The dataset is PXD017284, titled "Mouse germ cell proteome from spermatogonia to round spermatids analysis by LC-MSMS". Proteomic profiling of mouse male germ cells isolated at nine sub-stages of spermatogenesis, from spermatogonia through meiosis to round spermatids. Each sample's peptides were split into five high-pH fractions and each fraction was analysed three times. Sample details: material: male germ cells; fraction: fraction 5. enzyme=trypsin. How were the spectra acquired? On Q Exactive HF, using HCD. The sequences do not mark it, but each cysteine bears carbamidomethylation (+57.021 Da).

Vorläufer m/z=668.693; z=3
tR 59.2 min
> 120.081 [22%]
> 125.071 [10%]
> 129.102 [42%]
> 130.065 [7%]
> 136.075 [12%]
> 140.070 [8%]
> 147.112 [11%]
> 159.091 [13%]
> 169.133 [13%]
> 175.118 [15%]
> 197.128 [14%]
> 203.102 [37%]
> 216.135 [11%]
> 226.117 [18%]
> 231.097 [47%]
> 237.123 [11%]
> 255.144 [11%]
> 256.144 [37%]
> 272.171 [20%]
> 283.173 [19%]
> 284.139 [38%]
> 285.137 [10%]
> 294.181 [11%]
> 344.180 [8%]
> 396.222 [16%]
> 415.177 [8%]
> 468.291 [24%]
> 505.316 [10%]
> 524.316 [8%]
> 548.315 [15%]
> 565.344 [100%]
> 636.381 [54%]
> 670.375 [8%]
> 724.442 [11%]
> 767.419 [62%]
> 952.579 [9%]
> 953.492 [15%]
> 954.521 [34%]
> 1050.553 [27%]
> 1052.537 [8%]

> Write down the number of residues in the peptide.
18 amino acid residues.

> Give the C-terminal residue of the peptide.
R, arginine.

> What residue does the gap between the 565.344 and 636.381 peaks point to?
Gap of 71.037 observed, consistent with residue mass 71.037 for alanine (A).

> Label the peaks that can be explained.
y1	175.118
y2	272.171
y4	468.291
y5	565.344
y5^2+	283.173
y6	636.381
y7	767.419
y8	953.492
y9	1050.553
b2	231.097
b3	344.180
b9	954.521
y2-NH3	255.144
y5-NH3	548.315
a2	203.102
int PV-CO	169.133
int PV	197.128
int SK	216.135
int QP	226.117
int PW-CO	256.144
int PW	284.139
int PPV	294.181
int PVAQ	396.222
int PWM	415.177
imm. W	159.091

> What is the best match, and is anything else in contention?
TELSKPVAQPWMAPPVPR, 0.99

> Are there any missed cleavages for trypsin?
Count: 0.

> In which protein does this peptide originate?
Mitotic checkpoint serine/threonine-protein kinase BUB1 beta (Bub1b, Q9Z1S0), residues 278 to 295.